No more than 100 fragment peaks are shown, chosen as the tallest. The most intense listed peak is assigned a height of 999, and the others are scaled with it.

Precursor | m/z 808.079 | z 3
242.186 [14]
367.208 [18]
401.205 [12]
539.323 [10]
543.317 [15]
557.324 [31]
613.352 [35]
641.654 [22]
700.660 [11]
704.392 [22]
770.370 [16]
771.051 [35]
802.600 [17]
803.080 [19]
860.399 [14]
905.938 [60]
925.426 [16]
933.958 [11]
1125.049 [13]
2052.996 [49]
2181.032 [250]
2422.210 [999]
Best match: IKEELGEENYEKQQFPLAEK [long shot, 30%]; else IKEEIGEENYEKQQFPLAEK [long shot, 30%]; else anything else [toss-up, 40%]
Neutral mass: 2421.215 Da
Interpreted peaks for the leading candidate: y5 at 557.324 | y6 +F at 704.392 | y18 at 2181.032 | b2 +IK at 242.186 | b5 +EEL at 613.352 | y5-H2O at 539.323 | precursor at 2422.210

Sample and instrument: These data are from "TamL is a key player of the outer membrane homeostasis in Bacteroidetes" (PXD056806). Organism of origin: Flavobacterium johnsoniae. The peptides result from digestion with trypsin. Acquisition instrument: timsTOF Pro.